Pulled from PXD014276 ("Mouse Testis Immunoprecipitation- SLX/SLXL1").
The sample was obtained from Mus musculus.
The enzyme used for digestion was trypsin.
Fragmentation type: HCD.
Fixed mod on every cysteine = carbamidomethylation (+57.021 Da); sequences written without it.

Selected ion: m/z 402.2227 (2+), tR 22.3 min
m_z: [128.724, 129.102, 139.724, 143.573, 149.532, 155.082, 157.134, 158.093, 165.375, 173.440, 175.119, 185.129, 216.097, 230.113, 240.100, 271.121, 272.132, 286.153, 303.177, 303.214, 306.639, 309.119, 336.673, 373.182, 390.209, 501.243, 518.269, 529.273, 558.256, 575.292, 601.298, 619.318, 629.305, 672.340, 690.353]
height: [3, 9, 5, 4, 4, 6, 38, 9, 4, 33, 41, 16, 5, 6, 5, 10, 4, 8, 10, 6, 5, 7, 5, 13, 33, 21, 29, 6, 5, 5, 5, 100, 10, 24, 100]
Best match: IATQSQR
Assignment confidence: very high
Modifications: none | Calculated monoisotopic mass: 802.4297 Da | Precursor mass error: +1.4 ppm | Cleavages seen: 6 of 6 | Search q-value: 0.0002 | From protein: Spindle and centriole-associated protein 1 (Spice1, Q8C804) | Location: 229-235 | Taxon: Mus musculus | Measured neutral mass: 802.431 Da | Order not fixed by the main ion series: none
Ion assignments: y1 +R 175.119, y2 +Q 303.177, y3 +S 390.209, y4 +Q 518.269, y5 +T 619.318, y6 +A 690.353, b2 +IA 185.129, y1-NH3 158.093, y2-NH3 286.153, y3-NH3 373.182, y4-NH3 501.243, y6-H2O 672.340, y6-H2O++ 336.673, a2 157.134, int QS 216.097, int TQ 230.113